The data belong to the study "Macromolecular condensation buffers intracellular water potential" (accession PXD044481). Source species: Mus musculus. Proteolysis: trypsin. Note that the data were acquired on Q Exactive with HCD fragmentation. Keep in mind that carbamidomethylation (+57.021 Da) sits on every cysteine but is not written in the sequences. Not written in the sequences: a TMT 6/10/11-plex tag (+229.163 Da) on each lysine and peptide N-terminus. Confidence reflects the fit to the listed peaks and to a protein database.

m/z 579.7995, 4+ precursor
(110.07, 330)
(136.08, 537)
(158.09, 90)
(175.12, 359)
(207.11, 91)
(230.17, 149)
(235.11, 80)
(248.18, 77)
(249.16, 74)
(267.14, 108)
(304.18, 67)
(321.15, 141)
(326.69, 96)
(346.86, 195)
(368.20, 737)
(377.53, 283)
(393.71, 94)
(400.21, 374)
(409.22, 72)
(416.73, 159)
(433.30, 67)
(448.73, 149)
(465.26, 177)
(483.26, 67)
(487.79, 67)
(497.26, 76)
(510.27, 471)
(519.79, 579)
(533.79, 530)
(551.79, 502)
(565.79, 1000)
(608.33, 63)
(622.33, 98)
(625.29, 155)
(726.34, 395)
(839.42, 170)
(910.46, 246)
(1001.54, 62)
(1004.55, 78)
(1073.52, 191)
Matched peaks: 175.12 y1+ +R | 409.22 y3+ +AY | 510.27 y4+ +T | 625.29 y5+ +D | 726.34 y6+ +T | 839.42 y7+ +I | 910.46 y8+ +A | 1073.52 y9+ +Y | 326.69 b3++ +RHE | 400.21 b4++ +M[Oxidation] | 267.14 b4+++ | 448.73 b5++ +P | 497.26 b6++ +P | 565.79 b7++ +H | 377.53 b7+++ | 622.33 b8++ +I | 158.09 y1-NH3+ | 321.15 y2-NH3+ | 207.11 internal YA-CO | 235.11 internal YA | 110.07 immonium H | 136.08 immonium Y | 230.17 intact tag
Best candidate: RHEM[Oxidation]PPHIYAITDTAYR 0.99
Modifications: oxidation on M4; Formula: C100[13C]4H159N28[15N]O29S; Precursor mass error: +0.2 ppm; Share of listed intensity explained: 61%; Bonds covered: 13 of 16; Protein: Myosin-9 (Myh9, Q8VDD5); Observed mass: 2315.169 Da